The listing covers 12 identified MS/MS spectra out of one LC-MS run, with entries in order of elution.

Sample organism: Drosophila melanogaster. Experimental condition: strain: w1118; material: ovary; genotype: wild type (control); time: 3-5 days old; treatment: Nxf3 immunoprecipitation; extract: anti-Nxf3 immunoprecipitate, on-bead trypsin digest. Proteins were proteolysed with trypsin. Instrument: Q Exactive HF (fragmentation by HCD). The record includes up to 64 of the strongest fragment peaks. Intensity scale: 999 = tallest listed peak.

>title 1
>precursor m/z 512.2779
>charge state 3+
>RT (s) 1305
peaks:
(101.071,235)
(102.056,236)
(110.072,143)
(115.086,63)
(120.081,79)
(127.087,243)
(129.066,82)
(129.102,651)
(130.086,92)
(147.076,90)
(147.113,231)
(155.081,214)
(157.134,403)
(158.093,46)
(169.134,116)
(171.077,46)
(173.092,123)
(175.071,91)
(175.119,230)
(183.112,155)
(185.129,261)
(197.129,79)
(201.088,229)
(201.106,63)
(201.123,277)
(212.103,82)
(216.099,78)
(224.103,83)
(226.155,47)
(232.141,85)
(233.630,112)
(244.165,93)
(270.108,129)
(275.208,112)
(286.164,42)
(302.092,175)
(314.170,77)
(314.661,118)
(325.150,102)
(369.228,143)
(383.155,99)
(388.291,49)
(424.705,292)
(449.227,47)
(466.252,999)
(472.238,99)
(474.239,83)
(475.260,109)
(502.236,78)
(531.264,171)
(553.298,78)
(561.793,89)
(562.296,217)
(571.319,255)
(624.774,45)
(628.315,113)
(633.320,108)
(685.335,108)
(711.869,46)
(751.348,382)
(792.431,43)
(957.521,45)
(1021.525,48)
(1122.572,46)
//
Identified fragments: 101.071 imm Q; 102.056 imm E; 129.102 y1-H2O; 130.086 y1-NH3; 147.113 y1; 157.134 a2; 185.129 b2; 275.208 y2; 314.170 b3; 388.291 y3; 561.793 y9²⁺; 792.431 y6; 1021.525 y8; 1122.572 y9
Likeliest peptide: LAEVTTQM(ox)QEIKK (prob. 99%)
Modifications: oxidation on M8
Cleavages seen: 8 of 12

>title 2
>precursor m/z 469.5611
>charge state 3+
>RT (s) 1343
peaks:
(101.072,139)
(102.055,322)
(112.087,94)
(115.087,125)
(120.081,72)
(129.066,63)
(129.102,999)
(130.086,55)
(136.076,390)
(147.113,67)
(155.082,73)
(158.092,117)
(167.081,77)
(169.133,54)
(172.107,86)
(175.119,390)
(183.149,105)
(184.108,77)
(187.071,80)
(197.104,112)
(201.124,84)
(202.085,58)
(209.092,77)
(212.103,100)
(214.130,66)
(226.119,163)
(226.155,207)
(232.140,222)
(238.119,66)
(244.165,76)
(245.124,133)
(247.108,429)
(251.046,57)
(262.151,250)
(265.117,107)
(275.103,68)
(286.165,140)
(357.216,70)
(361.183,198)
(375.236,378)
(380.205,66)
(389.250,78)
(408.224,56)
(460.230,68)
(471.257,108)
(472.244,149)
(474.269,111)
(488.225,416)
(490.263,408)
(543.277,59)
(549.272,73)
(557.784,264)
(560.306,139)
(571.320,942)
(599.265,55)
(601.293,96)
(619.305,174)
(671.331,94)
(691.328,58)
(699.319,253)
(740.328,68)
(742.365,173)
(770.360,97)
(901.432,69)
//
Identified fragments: 102.055 a1; 112.087 imm R-NH3; 136.076 imm Y; 158.092 y1-NH3; 175.119 y1; 245.124 y2-NH3; 262.151 y2; 265.117 a2; 275.103 b2-H2O; 375.236 y3; 488.225 b4-H2O; 490.263 y4; 549.272 y10-NH3²⁺; 557.784 y10²⁺; 601.293 y5-H2O; 619.305 y5; 699.319 b6-H2O; 770.360 b7-H2O; 901.432 y8
Likeliest peptide: EYGRPNAEDISR (prob. 99%)
Modifications: none
Cleavages seen: 7 of 11

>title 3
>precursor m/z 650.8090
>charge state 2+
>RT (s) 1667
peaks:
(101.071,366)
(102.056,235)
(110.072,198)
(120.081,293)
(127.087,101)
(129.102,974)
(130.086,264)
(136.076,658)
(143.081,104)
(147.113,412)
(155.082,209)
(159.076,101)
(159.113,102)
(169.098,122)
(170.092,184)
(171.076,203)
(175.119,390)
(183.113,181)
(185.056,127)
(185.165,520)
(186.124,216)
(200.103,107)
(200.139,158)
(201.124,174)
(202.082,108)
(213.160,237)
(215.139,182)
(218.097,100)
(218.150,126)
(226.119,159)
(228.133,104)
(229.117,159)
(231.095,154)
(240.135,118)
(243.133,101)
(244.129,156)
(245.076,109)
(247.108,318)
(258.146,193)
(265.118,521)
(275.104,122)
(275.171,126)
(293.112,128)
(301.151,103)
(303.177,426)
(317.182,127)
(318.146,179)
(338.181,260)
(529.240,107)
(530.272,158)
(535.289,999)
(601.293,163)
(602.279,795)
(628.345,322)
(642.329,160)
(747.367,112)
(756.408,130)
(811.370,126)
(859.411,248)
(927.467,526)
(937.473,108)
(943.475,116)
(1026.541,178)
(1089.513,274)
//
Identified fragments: 102.056 a1; 129.102 y1-H2O; 130.086 y1-NH3; 136.076 imm Y; 147.113 y1; 200.139 y2-H2O; 201.124 y2-NH3; 218.150 y2; 265.118 a2; 275.104 b2-H2O; 293.112 b2; 318.146 PGY internal; 535.289 y5
Likeliest peptide: EYASTVDPGYAK (prob. 90%)
Modifications: none
Cleavages seen: 4 of 11

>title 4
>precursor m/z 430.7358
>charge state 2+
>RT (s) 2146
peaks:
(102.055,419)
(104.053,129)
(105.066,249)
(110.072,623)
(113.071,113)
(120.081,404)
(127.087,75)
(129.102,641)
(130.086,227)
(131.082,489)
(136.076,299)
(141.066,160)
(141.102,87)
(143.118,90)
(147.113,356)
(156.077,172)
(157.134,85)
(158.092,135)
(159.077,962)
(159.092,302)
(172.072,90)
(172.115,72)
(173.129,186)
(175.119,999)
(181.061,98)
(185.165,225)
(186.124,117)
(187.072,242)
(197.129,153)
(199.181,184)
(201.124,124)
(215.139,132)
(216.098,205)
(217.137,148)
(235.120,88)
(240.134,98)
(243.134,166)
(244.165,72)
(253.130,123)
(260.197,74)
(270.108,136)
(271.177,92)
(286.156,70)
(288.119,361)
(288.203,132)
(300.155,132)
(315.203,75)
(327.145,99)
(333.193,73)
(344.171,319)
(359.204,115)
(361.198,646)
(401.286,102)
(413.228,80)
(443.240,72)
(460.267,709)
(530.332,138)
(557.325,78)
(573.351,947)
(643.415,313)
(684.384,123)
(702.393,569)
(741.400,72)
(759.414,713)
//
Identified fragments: 102.055 imm E; 131.082 a2; 141.066 b2-H2O; 158.092 y1-NH3; 159.077 b2; 159.092 imm W; 175.119 y1; 187.072 GE internal; 215.139 EL-CO internal; 243.134 EL internal; 270.108 b3-H2O; 286.156 VW internal; 288.119 b3; 300.155 GEL internal; 344.171 y2-NH3; 361.198 y2; 443.240 y3-NH3; 460.267 y3; 573.351 y4; 684.384 y5-H2O; 702.393 y5; 741.400 y6-H2O; 759.414 y6
Likeliest peptide: TGELVWR (prob. 99%)
Modifications: none
Cleavages seen: 6 of 6

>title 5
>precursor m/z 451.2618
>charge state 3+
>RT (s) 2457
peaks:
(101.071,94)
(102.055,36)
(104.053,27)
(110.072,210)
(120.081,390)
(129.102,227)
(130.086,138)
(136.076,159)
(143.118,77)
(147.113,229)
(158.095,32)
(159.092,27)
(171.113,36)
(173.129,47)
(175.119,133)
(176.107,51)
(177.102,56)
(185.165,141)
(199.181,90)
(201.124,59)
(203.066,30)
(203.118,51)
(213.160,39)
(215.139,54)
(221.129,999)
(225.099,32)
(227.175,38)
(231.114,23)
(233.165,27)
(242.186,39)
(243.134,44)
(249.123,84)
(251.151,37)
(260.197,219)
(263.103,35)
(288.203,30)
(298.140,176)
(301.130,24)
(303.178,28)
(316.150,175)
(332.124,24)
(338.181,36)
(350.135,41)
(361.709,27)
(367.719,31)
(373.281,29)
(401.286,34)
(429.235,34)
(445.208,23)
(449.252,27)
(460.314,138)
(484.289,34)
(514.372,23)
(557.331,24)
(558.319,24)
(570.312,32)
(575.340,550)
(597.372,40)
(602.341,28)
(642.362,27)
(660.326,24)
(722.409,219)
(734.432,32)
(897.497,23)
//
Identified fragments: 102.055 imm E; 110.072 imm H; 129.102 y1-H2O; 130.086 y1-NH3; 136.076 imm Y; 147.113 y1; 185.165 a2; 213.160 b2; 242.186 y2-H2O; 260.197 y2; 338.181 HLS internal; 367.719 y6²⁺; 449.252 y7²⁺; 484.289 y4; 570.312 y9²⁺; 597.372 y5; 734.432 y6; 897.497 y7
Likeliest peptide: VLLEYHLSHLK (prob. 99%)
Modifications: none
Cleavages seen: 7 of 10

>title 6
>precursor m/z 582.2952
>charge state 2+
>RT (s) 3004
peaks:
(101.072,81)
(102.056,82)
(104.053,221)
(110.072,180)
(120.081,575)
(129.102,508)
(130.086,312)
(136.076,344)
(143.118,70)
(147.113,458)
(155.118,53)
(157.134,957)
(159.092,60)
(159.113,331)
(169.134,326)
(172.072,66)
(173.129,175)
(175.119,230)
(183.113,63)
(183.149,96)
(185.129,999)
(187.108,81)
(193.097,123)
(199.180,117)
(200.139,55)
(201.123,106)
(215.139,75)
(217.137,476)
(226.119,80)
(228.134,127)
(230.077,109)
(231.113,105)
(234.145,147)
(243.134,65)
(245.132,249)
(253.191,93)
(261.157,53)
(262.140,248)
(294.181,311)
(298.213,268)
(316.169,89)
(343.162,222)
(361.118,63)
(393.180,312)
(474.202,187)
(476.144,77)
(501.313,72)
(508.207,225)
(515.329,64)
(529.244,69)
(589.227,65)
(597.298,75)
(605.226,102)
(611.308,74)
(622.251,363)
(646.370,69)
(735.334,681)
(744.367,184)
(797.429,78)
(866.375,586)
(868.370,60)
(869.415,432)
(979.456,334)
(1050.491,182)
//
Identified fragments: 104.053 imm M; 129.102 y1-H2O; 130.086 y1-NH3; 147.113 y1; 157.134 a2; 185.129 b2; 200.139 LN-CO internal; 217.137 LM-CO internal; 228.134 LN internal; 230.077 ND internal; 245.132 LM internal; 262.140 y2; 298.213 b3; 316.169 ALM internal; 343.162 LND internal; 361.118 NDM internal; 393.180 y3; 474.202 MLND internal; 476.144 NDMD internal; 508.207 y4; 605.226 y5-NH3; 622.251 y5; 735.334 y6; 866.375 y7; 979.456 y8; 1050.491 y9
Likeliest peptide: LALMLNDMDK (prob. 99%)
Modifications: none
Cleavages seen: 9 of 9

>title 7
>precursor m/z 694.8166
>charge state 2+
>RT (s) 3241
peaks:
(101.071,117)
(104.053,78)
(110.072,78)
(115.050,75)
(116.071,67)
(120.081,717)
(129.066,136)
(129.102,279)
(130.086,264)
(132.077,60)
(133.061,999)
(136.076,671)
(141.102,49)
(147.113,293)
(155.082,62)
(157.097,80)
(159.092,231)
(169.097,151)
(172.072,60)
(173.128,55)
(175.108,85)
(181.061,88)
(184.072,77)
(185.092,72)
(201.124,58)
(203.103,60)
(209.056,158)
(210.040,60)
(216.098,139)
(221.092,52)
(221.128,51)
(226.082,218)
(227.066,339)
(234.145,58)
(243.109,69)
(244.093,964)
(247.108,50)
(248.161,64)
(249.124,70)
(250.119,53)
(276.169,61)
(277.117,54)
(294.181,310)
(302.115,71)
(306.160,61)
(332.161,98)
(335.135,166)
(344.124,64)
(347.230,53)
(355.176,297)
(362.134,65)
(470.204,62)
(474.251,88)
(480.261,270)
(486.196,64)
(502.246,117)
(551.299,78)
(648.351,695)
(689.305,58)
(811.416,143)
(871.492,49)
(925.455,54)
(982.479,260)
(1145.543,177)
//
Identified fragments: 101.071 imm Q; 120.081 imm F; 129.102 y1-H2O; 130.086 y1-NH3; 136.076 imm Y; 141.102 PA-CO internal; 147.113 y1; 159.092 imm W; 169.097 PA internal; 172.072 GN internal; 216.098 a2; 221.092 YG internal; 226.082 b2-H2O; 227.066 b2-NH3; 244.093 b2; 276.169 y2-H2O; 294.181 y2; 332.161 YPA internal; 335.135 YGN internal; 355.176 PAW internal; 480.261 y3; 502.246 PAWF internal; 551.299 y4; 648.351 y5; 811.416 y6; 925.455 y7; 982.479 y8; 1145.543 y9
Likeliest peptide: DQYGNYPAWFK (prob. 99%)
Modifications: none
Cleavages seen: 9 of 10

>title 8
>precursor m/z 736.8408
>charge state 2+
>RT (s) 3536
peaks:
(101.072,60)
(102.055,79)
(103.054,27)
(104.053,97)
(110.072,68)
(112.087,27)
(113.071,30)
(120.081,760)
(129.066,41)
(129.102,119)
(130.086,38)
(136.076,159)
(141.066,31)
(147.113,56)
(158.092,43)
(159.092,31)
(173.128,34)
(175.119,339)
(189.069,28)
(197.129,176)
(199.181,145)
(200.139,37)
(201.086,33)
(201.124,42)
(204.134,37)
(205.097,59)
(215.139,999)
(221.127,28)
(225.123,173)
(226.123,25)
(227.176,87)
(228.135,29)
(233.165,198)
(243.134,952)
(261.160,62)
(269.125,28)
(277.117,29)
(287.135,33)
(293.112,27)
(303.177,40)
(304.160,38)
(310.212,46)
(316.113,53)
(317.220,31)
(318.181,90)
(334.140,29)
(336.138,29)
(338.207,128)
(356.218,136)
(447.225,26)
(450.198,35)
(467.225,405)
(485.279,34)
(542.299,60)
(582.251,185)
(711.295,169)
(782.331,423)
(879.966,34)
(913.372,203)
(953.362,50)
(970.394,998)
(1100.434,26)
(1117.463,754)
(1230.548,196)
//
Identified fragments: 102.055 a1; 104.053 imm M; 112.087 imm R-NH3; 120.081 imm F; 136.076 imm Y; 158.092 y1-NH3; 175.119 y1; 189.069 GM internal; 199.181 LL-CO internal; 201.086 AE internal; 205.097 FG internal; 215.139 a2; 225.123 b2-H2O; 227.176 LL internal; 233.165 LF-CO internal; 243.134 b2; 261.160 LF internal; 287.135 y2-NH3; 293.112 YE internal; 304.160 y2; 316.113 AED internal; 318.181 LFG internal; 336.138 FGM internal; 338.207 b3-H2O; 356.218 b3; 450.198 y3-NH3; 467.225 y3; 485.279 b4-H2O; 542.299 b5-H2O; 582.251 y4; 711.295 y5; 782.331 y6; 913.372 y7; 953.362 y8-NH3; 970.394 y8; 1100.434 y9-NH3; 1117.463 y9; 1230.548 y10
Likeliest peptide: ELLFGMAEDYER (prob. 99%)
Modifications: none
Cleavages seen: 10 of 11

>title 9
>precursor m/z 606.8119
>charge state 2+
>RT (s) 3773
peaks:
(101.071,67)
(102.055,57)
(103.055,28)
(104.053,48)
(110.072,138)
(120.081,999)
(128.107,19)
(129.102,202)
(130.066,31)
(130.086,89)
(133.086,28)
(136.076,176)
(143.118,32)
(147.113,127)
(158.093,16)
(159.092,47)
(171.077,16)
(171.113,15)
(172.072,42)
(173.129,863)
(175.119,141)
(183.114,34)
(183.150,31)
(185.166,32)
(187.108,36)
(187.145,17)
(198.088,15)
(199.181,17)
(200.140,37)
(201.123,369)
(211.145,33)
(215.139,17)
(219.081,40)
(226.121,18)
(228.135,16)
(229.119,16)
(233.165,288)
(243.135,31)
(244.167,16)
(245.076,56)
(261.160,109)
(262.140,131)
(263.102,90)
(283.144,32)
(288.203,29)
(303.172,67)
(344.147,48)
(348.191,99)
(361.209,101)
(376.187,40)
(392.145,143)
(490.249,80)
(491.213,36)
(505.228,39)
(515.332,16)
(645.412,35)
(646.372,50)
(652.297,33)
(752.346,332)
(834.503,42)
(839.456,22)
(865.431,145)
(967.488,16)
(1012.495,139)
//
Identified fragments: 102.055 imm E; 120.081 imm F; 129.102 y1-H2O; 130.086 y1-NH3; 147.113 y1; 173.129 a2; 183.114 b2-H2O; 201.123 b2; 229.119 EV internal; 233.165 LF-CO internal; 245.076 DE internal; 261.160 LF internal; 262.140 y2; 263.102 FD internal; 344.147 DEV internal; 348.191 b3; 361.209 y3; 376.187 IFD internal; 392.145 FDE internal; 490.249 y4; 491.213 FDEV internal; 505.228 IFDE internal; 752.346 y6; 865.431 y7; 1012.495 y8
Likeliest peptide: SLFIFDEVDK (prob. 99%)
Modifications: none
Cleavages seen: 7 of 9

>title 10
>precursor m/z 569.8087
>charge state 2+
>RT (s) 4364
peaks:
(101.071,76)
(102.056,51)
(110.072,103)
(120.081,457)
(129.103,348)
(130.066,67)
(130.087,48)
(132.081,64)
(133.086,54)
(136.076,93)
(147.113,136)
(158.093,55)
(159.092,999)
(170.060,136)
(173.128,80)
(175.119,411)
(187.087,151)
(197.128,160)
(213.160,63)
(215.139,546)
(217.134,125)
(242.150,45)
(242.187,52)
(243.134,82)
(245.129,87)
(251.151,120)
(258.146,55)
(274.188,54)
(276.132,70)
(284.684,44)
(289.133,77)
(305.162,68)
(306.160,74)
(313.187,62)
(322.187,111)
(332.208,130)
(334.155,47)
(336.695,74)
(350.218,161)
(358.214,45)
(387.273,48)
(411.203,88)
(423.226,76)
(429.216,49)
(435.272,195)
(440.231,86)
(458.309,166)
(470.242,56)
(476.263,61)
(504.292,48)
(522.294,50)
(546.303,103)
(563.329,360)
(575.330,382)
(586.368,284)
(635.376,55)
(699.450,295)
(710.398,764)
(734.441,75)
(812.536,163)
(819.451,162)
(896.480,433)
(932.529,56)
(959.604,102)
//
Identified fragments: 101.071 imm Q; 102.056 a1; 120.081 imm F; 158.093 y1-NH3; 159.092 imm W; 175.119 y1; 215.139 a2; 242.150 QL internal; 243.134 b2; 305.162 y2-NH3; 306.160 WF-CO internal; 322.187 y2; 334.155 WF internal; 411.203 b3-H2O; 429.216 b3; 435.272 y3; 440.231 y6-NH3²⁺; 546.303 y4-NH3; 563.329 y4; 710.398 y5; 896.480 y6
Likeliest peptide: ELWFQLFR (prob. 99%)
Modifications: none
Cleavages seen: 6 of 7

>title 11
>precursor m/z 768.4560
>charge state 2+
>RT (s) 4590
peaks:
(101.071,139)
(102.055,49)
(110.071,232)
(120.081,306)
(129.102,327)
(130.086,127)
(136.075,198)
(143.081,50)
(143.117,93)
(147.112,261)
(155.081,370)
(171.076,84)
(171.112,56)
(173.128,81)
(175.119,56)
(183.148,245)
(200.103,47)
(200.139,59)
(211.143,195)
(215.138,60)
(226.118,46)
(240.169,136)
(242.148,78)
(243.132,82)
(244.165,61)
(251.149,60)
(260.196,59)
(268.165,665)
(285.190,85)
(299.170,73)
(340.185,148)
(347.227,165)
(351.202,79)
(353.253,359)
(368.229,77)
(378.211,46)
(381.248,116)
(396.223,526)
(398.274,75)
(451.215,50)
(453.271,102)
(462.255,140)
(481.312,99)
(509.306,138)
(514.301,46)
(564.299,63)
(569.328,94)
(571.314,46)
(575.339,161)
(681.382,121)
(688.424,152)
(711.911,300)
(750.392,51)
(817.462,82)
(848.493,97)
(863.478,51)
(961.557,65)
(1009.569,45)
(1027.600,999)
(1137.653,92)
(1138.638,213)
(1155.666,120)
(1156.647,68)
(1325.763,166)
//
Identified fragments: 101.071 imm Q; 102.055 imm E; 129.102 y1-H2O; 130.086 y1-NH3; 143.117 GI-CO internal; 147.112 y1; 155.081 PG internal; 171.112 GI internal; 183.148 a2; 211.143 b2; 215.138 LE-CO internal; 226.118 QP internal; 240.169 a3; 242.148 IQ internal; 243.132 LE internal; 260.196 y2; 268.165 b3; 299.170 GIQ internal; 340.185 PLE internal; 347.227 y3; 353.253 a4; 381.248 b4; 396.223 PGIQ internal; 453.271 PLEI internal; 462.255 y4; 481.312 a5; 509.306 b5; 514.301 y9²⁺; 569.328 y10-H2O²⁺; 575.339 y5; 681.382 PLEILD internal; 688.424 y6; 711.911 y13²⁺; 817.462 y7; 1027.600 y9; 1137.653 y10-H2O; 1138.638 y10-NH3; 1155.666 y10; 1325.763 y12
Likeliest peptide: LPGIQPLEILDSIK (prob. 99%)
Modifications: none
Cleavages seen: 12 of 13

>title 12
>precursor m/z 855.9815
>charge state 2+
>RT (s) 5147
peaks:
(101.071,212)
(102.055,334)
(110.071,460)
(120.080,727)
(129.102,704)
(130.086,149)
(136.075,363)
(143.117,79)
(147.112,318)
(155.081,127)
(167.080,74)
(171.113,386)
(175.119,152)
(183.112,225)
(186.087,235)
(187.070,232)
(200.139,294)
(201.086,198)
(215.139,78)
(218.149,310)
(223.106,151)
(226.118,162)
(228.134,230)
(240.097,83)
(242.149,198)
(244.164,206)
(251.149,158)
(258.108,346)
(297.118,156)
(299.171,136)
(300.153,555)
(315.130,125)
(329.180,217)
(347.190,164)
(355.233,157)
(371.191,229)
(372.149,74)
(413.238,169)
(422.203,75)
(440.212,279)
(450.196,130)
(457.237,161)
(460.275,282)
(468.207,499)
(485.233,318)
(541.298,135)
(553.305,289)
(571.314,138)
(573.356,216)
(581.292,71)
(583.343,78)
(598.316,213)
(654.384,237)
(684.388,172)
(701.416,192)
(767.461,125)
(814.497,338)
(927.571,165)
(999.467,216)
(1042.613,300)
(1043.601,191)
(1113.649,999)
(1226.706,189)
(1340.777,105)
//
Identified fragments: 101.071 imm Q; 102.055 imm E; 129.102 y1-H2O; 130.086 y1-NH3; 143.117 a2; 147.112 y1; 171.113 b2; 186.087 AN internal; 187.070 GE internal; 200.139 y2-H2O; 201.086 EA internal; 218.149 y2; 228.134 NI internal; 240.097 GEA-H2O internal; 242.149 IQ internal; 258.108 GEA internal; 297.118 EAN-H2O internal; 299.171 ANI internal; 300.153 b3; 315.130 EAN internal; 329.180 y3-H2O; 347.190 y3; 355.233 IIQ internal; 371.191 b4; 372.149 GEAN internal; 413.238 IADI internal; 457.237 a5; 460.275 y4; 468.207 b5-NH3; 485.233 b5; 573.356 y5; 581.292 b6-NH3; 598.316 b6; 684.388 y6-NH3; 701.416 y6; 814.497 y7; 927.571 y8; 1042.613 y9; 1113.649 y10; 1340.777 y12
Likeliest peptide: LGEANIADIIQLLEAK (prob. 90%)
Modifications: none
Cleavages seen: 14 of 15